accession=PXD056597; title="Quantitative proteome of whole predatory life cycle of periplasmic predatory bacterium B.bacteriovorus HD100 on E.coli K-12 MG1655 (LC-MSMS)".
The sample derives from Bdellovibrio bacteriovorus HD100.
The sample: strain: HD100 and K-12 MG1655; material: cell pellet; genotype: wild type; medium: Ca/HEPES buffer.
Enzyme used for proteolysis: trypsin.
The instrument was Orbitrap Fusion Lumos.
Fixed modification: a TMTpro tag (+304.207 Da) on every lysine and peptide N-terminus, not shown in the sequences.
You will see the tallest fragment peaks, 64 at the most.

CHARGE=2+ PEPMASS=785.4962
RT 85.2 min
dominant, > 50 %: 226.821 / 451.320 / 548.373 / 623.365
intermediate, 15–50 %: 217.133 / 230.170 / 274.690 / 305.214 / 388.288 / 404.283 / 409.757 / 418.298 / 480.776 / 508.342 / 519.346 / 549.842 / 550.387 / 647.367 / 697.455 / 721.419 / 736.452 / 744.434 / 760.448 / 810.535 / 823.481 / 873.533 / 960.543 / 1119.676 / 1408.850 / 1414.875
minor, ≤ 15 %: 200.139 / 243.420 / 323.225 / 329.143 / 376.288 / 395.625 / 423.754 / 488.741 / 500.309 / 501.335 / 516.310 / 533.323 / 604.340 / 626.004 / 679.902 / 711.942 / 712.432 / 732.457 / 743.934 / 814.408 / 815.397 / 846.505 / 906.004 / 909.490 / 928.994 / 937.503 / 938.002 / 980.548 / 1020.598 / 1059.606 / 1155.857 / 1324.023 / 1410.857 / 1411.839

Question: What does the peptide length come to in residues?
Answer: It has 8 residues.

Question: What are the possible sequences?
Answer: VENLLFVK, 99%

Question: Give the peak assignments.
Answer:
tag ion	305.214
a(1)+	376.288
b(1)+	404.283
y(1)+	451.320
b(2)+	533.323
y(2)+	550.387
b(3)+	647.367
y(3)+	697.455
a(4)+	732.457
b(4)+	760.448
y(4)+	810.535
b(5)+	873.533
b(6)+	1020.598
b(7)+	1119.676